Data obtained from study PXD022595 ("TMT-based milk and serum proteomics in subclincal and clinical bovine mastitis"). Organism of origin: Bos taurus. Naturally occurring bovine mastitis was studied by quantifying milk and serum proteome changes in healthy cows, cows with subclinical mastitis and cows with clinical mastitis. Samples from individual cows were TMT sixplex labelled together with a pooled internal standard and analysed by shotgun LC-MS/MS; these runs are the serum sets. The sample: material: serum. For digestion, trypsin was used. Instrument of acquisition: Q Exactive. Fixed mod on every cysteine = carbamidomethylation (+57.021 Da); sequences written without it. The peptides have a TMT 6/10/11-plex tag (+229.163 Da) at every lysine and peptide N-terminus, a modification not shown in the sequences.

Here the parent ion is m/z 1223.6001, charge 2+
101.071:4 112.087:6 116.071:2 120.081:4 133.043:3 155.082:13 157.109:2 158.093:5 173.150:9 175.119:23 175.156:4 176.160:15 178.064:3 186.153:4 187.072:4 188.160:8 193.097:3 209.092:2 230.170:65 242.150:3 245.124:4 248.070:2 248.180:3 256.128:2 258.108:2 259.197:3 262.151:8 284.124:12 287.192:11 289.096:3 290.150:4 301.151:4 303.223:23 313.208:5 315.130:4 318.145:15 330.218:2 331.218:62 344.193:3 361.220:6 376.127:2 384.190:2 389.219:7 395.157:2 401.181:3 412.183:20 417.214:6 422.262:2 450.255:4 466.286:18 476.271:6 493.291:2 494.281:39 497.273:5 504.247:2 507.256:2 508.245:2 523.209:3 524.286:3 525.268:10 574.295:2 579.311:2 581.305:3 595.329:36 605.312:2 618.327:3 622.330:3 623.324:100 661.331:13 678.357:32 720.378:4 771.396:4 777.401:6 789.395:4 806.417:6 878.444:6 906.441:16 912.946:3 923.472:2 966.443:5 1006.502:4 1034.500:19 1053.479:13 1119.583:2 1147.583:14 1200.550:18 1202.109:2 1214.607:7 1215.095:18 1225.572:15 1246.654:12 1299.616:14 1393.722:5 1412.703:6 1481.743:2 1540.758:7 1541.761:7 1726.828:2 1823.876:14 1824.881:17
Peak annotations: 175.119 y1 +R, 262.151 y2 +S, 361.220 y3 +V, 524.286 y4 +Y, 581.305 y5 +G, 678.357 y6 +P, 806.417 y7 +Q, 966.443 y8 +C, 1053.479 y9 +S, 1200.550 y10 +F, 1299.616 y11 +V, 1412.703 y12 +I, 1540.758 y13 +Q, 1726.828 y15 +GE, 1823.876 y16 +P, 331.218 b1 +T, 494.281 b2 +Y, 623.324 b3 +E, 720.378 b4 +P, 777.401 b5 +G, 906.441 b6 +E, 1034.500 b7 +Q, 1147.583 b8 +I, 1246.654 b9 +V, 1393.722 b10 +F, 157.109 y1-H2O, 158.093 y1-NH3, 245.124 y2-NH3, 344.193 y3-NH3, 507.256 y4-NH3, 661.331 y6-NH3, 789.395 y7-NH3, 476.271 b2-H2O, 605.312 b3-H2O, 303.223 a1, 466.286 a2, 595.329 a3, 878.444 a6, 1006.502 a7, 1119.583 a8, 1215.095 p-NH3++, 155.082 internal PG, 187.072 internal GE, 242.150 internal QI, 248.070 internal SC, 258.108 internal EQ, 284.124 internal EPG, 289.096 internal CQ, 315.130 internal GEQ, 318.145 internal PGY, 376.127 internal SCQ, 412.183 internal PGEQ, 417.214 internal PGYV, 504.247 internal PGYVS, 525.268 internal PGEQI, 101.071 imm Q, 112.087 imm R-NH3, 120.081 imm F, 133.043 imm C(cam), 230.170 tag ion, 1541.761 y13 M+1, 1824.881 y16 M+1
Top hit: TYEPGEQIVFSCQPGYVSR - very strong, 99%
Formula: C106[13C]4H165N26[15N]O34S
Monoisotopic mass: 2445.1838 Da
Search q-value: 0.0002
From protein: Beta-2-glycoprotein 1 (APOH, P17690)
Location: 40-58